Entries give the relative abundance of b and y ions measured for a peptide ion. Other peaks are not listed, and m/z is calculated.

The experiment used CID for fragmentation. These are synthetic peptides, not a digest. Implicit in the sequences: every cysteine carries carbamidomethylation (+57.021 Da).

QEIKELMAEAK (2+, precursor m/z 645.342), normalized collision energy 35
<peaks>
(218.150, 19) y2
(258.108, 8) b2
(275.139, 2) y5²⁺
(314.669, 1) b5²⁺
(347.193, 6) y3
(371.193, 9) b3
(371.211, 9) b6²⁺
(396.202, 1) y7²⁺
(418.230, 9) y4
(460.250, 6) y8²⁺
(472.250, 4) b8²⁺
(499.287, 4) b4
(516.792, 5) y9²⁺
(549.270, 10) y5
(628.330, 100) b5
(662.354, 7) y6
(741.414, 2) b6
(791.397, 13) y7
(872.455, 4) b7
(919.492, 9) y8
(943.492, 2) b8
(1032.576, 9) y9
(1072.534, 5) b9
(1143.571, 2) b10
(1161.618, 1) y10
</peaks>

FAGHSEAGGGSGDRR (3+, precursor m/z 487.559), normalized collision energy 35
<peaks>
(166.114, 14) y2²⁺
(175.119, 4) y1
(207.100, 1) b4²⁺
(219.113, 5) b2
(223.627, 1) y3²⁺
(252.138, 1) y4²⁺
(276.134, 3) b3
(295.654, 13) y5²⁺
(315.138, 2) b6²⁺
(324.165, 1) y6²⁺
(331.220, 11) y2
(352.675, 2) y7²⁺
(379.167, 5) b8²⁺
(381.186, 4) y8²⁺
(407.678, 4) b9²⁺
(413.193, 10) b4
(416.705, 15) y9²⁺
(436.188, 2) b10²⁺
(446.247, 5) y3
(481.226, 100) y10²⁺
(500.225, 6) b5
(508.215, 2) b12²⁺
(524.742, 72) y11²⁺
(565.729, 4) b13²⁺
(590.300, 15) y5
(593.271, 18) y12²⁺
(621.782, 62) y13²⁺
(629.268, 11) b6
(643.779, 4) b14²⁺
(647.322, 2) y6
(657.301, 17) y14²⁺
(700.305, 2) b7
(704.343, 1) y7
(757.326, 2) b8
(761.365, 1) y8
(814.348, 1) b9
(832.402, 1) y9
(871.369, 1) b10
(958.401, 1) b11
(1048.477, 1) y11
(1130.450, 7) b13
</peaks>

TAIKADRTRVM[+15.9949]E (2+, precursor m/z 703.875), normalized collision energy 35
<peaks>
(286.176, 3) b3
(295.096, 2) y2
(378.722, 1) b7²⁺
(394.164, 2) y3
(404.211, 8) y6²⁺
(414.271, 4) b4
(429.246, 1) b8²⁺
(461.724, 1) y7²⁺
(485.308, 9) b5
(497.243, 2) y8²⁺
(507.296, 21) b9²⁺
(550.265, 4) y4
(556.830, 11) b10²⁺
(561.290, 3) y9²⁺
(600.335, 100) b6
(617.832, 9) y10²⁺
(630.348, 38) b11²⁺
(651.313, 23) y5
(653.351, 6) y11²⁺
(756.436, 8) b7
(807.414, 66) y6
(857.484, 2) b8
(922.441, 1) y7
(993.478, 1) y8
(1013.585, 2) b9
(1112.653, 1) b10
(1121.573, 1) y9
(1259.689, 1) b11
</peaks>

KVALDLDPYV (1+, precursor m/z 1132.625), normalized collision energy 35
<peaks>
(378.202, 2) y3
(412.292, 2) b4
(493.229, 1) y4
(527.319, 8) b5
(606.313, 1) y5
(640.403, 10) b6
(721.340, 1) y6
(755.430, 100) b7
(834.424, 2) y7
(852.483, 1) b8
(905.461, 2) y8
(1004.530, 2) y9
(1015.546, 23) b9
</peaks>

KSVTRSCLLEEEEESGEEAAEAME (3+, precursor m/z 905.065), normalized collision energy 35
<peaks>
(279.101, 2) y2
(315.203, 1) b3
(330.195, 1) b6²⁺
(350.138, 2) y3
(410.211, 1) b7²⁺
(416.250, 1) b4
(479.181, 1) y4
(523.295, 4) b9²⁺
(550.218, 1) y5
(572.352, 1) b5
(587.816, 3) b10²⁺
(621.255, 1) y6
(652.337, 3) b11²⁺
(659.383, 1) b6
(716.859, 4) b12²⁺
(750.297, 4) y7
(781.380, 7) b13²⁺
(819.414, 1) b7
(845.901, 5) b14²⁺
(879.340, 2) y8
(889.417, 9) b15²⁺
(917.928, 1) b16²⁺
(932.498, 1) b8
(936.362, 1) y9
(982.449, 5) b17²⁺
(1023.394, 2) y10
(1045.582, 1) b9
(1046.971, 11) b18²⁺
(1082.489, 15) b19²⁺
(1118.008, 17) b20²⁺
(1149.473, 1) y20²⁺
(1152.436, 2) y11
(1174.625, 1) b10
(1182.529, 48) b21²⁺
(1218.048, 100) b22²⁺
(1281.479, 1) y12
(1283.568, 34) b23²⁺
(1293.047, 3) y23²⁺
(1303.667, 1) b11
(1410.521, 1) y13
(1432.710, 1) b12
(1539.564, 1) y14
(1561.753, 1) b13
(1668.606, 1) y15
(1781.691, 1) y16
</peaks>

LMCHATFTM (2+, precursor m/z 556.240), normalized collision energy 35
<peaks>
(245.132, 10) b2
(251.106, 49) y2
(271.614, 1) b4²⁺
(307.133, 2) b5²⁺
(354.163, 1) y6²⁺
(398.174, 24) y3
(405.162, 4) b3
(431.191, 7) b7²⁺
(481.715, 100) b8²⁺
(499.222, 15) y4
(542.221, 24) b4
(570.259, 4) y5
(613.258, 16) b5
(707.318, 4) y6
(714.306, 51) b6
(861.375, 76) b7
(867.349, 34) y7
(962.422, 77) b8
(998.389, 4) y8
</peaks>

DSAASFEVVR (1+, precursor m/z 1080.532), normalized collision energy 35
<peaks>
(345.140, 1) b4
(373.256, 3) y3
(432.173, 1) b5
(502.298, 1) y4
(579.241, 1) b6
(649.367, 2) y5
(708.284, 2) b7
(736.399, 2) y6
(807.352, 4) b8
(807.436, 4) y7
(878.473, 3) y8
(906.420, 1) b9
(965.505, 100) y9
</peaks>

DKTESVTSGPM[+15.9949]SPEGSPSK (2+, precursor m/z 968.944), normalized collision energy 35
<peaks>
(331.198, 15) y3
(345.177, 4) b3
(418.230, 5) y4
(453.214, 1) b9²⁺
(468.211, 1) y9²⁺
(474.219, 9) b4
(475.251, 18) y5
(501.741, 1) b10²⁺
(516.737, 1) y10²⁺
(545.248, 2) y11²⁺
(561.251, 4) b5
(575.258, 1) b11²⁺
(588.764, 1) y12²⁺
(604.294, 3) y6
(618.774, 1) b12²⁺
(639.288, 2) y13²⁺
(660.320, 21) b6
(688.822, 1) y14²⁺
(701.346, 38) y7
(731.822, 1) b14²⁺
(732.338, 2) y15²⁺
(760.333, 1) b15²⁺
(761.368, 13) b7
(788.378, 23) y8
(803.849, 1) b16²⁺
(847.383, 4) y17²⁺
(848.400, 23) b8
(852.375, 2) b17²⁺
(895.891, 2) b18²⁺
(905.421, 24) b9
(911.430, 58) y18²⁺
(935.414, 3) y9
(1002.474, 1) b10
(1032.467, 41) y10
(1089.488, 80) y11
(1149.509, 11) b11
(1176.520, 60) y12
(1236.541, 18) b12
(1277.568, 100) y13
(1333.594, 1) b13
(1376.636, 16) y14
(1462.637, 18) b14
(1463.668, 32) y15
(1519.658, 3) b15
(1592.711, 8) y16
(1606.690, 22) b16
(1693.759, 8) y17
(1790.775, 2) b18
</peaks>

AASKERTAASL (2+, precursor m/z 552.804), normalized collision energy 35
<peaks>
(219.134, 15) y2
(230.114, 6) b3
(244.129, 2) b5²⁺
(290.171, 4) y3
(358.208, 6) b4
(361.208, 1) y4
(372.704, 18) b7²⁺
(408.222, 13) b8²⁺
(438.251, 17) y8²⁺
(443.741, 39) b9²⁺
(462.256, 2) y5
(481.767, 100) y9²⁺
(487.251, 65) b5
(487.257, 65) b10²⁺
(517.285, 25) y10²⁺
(618.357, 26) y6
(643.352, 8) b6
(744.400, 26) b7
(747.400, 55) y7
(815.437, 16) b8
(875.495, 8) y8
(886.474, 30) b9
(962.527, 16) y9
(973.506, 4) b10
</peaks>

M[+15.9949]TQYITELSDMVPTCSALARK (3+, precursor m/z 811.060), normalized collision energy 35
<peaks>
(244.171, 1) y4²⁺
(249.090, 3) b2
(303.214, 1) y2
(323.206, 1) y6²⁺
(374.251, 3) y3
(377.149, 6) b3
(403.221, 3) y7²⁺
(487.335, 3) y4
(502.271, 25) y9²⁺
(540.212, 10) b4
(551.805, 6) y10²⁺
(558.372, 3) y5
(617.326, 11) y11²⁺
(645.404, 6) y6
(653.296, 9) b5
(674.839, 7) y12²⁺
(718.355, 28) y13²⁺
(754.344, 11) b6
(774.897, 47) y14²⁺
(805.435, 1) y7
(839.419, 19) y15²⁺
(883.387, 5) b7
(889.942, 100) y16²⁺
(906.483, 6) y8
(946.484, 73) y17²⁺
(996.471, 6) b8
(1003.535, 28) y9
(1028.016, 98) y18²⁺
(1083.503, 17) b9
(1092.045, 56) y19²⁺
(1102.604, 10) y10
(1142.569, 15) y20²⁺
(1143.034, 15) b20²⁺
(1198.530, 2) b10
(1233.644, 2) y11
(1329.570, 2) b11
(1348.671, 1) y12
(1428.639, 2) b12
(1435.703, 1) y13
(1626.739, 1) b14
</peaks>